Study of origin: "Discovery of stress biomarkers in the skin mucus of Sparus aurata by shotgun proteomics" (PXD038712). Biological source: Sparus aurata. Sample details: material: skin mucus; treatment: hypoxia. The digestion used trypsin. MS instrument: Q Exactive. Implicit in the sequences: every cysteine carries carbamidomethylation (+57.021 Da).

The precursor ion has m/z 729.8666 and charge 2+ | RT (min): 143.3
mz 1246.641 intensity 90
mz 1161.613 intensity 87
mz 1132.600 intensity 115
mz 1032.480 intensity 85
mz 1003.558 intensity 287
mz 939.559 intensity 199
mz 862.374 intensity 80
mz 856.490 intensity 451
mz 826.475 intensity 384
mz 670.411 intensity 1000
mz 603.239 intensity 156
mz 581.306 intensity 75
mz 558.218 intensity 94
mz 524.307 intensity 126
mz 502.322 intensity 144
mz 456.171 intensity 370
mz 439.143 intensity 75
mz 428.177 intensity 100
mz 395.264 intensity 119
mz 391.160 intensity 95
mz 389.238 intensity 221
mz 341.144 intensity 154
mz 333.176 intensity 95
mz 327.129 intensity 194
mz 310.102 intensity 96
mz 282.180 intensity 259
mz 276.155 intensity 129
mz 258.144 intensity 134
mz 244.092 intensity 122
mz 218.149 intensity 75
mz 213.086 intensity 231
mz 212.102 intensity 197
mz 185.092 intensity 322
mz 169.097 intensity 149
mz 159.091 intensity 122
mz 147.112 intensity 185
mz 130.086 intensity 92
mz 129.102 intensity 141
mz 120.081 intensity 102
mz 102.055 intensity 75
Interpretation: DPNEFWPALLEK (99%)
Modifications: none; Elemental formula: C69H99N15O20; Theoretical neutral mass: 1457.7191 Da; Precursor error: -0.3 ppm; Intensity explained: 84%
Fragment matches:
102.06  immonium E
120.08  immonium F
129.10  y1-H2O
130.09  y1-NH3
147.11  y1
159.09  immonium W
169.10  int PA
185.09  a2
212.10  int PN
213.09  b2
244.09  int NE
258.14  y2-H2O
276.16  y2
282.18  int PAL
310.10  b3-NH3
327.13  b3
341.14  int PNE
389.24  y3
391.16  int NEF
395.26  int PALL
428.18  a4
439.14  b4-NH3
456.17  b4
502.32  y4
524.31  int PALLE
603.24  b5
670.41  y6
856.49  y7
1003.56  y8
1132.60  y9
1246.64  y10
Looks chimeric with: RILNSLELLTGLDEDAVDAK (3+, m/z 729.06): y2 218.15, y3 333.18, b7 826.48, y8 862.37, b8 939.56, y10 1032.48